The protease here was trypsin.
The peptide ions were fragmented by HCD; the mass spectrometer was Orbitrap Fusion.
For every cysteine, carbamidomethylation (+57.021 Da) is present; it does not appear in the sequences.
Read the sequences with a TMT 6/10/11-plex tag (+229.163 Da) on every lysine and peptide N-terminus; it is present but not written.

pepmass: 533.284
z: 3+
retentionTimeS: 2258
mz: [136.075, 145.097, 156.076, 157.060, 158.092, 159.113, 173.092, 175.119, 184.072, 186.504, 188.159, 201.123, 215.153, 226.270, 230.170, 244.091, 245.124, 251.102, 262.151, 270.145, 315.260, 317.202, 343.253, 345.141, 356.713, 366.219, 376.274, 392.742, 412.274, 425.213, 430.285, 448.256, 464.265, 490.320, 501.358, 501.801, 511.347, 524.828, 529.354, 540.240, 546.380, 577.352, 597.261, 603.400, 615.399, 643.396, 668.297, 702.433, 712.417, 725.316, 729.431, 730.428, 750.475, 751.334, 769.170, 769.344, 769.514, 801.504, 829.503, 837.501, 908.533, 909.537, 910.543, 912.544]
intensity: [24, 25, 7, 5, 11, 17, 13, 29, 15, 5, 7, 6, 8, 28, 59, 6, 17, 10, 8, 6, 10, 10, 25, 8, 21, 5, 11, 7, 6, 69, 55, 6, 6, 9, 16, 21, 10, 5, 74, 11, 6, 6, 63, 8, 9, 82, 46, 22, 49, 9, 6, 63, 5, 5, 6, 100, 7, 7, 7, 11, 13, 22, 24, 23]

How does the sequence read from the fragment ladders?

With m/z 533.284 and charge 3+, the precursor has a neutral mass of 1596.830 Da.

y series, reading in from the C-terminus, initial value water plus a proton (19.018):
y1 175.119: +156.101 = R
y2 262.151: +87.032 = S
y3 425.213: +163.062 = Y
y4 540.240: +115.027 = D
y5 597.261: +57.021 = G
y6 668.297: +71.036 = A
y7 769.344: +101.047 = T
MH+ - last y ion: 828.49 = an open gap

b series, N-terminal end first, starting from the mass of a proton (1.007):
b1 343.253: +342.246 = L/I with the terminal +229.16
b2 430.285: +87.032 = S
b3 529.354: +99.069 = V
b4 643.396: +114.042 = N
b5 730.428: +87.032 = S
b6 829.503: +99.075 = V

LSVNSVTAGDYSR, calculated mass 1596.831 Da, is the peptide that was matched. Telling L from I takes more than these masses.

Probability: 99%
Annotated peaks:
m/z 769.344: y7
m/z 643.396: b4
m/z 529.354: b3
m/z 425.213: y3
m/z 730.428: b5
m/z 597.261: y5
m/z 230.170: cleaved tag
m/z 430.285: b2
m/z 712.417: b5-H2O
m/z 668.297: y6
m/z 175.119: y1
m/z 145.097: internal TA-CO
m/z 343.253: b1
m/z 136.075: immonium Y
m/z 702.433: a5
m/z 245.124: y2-NH3
m/z 501.358: a3
m/z 173.092: internal TA
m/z 158.092: y1-NH3
m/z 540.240: y4
m/z 251.102: internal YS
m/z 315.260: a1
m/z 511.347: b3-H2O
m/z 615.399: a4
m/z 262.151: y2
m/z 345.141: internal TAGD
m/z 801.504: a6
m/z 829.503: b6
m/z 412.274: b2-H2O
m/z 244.091: internal AGD
m/z 201.123: internal VT
m/z 751.334: y7-H2O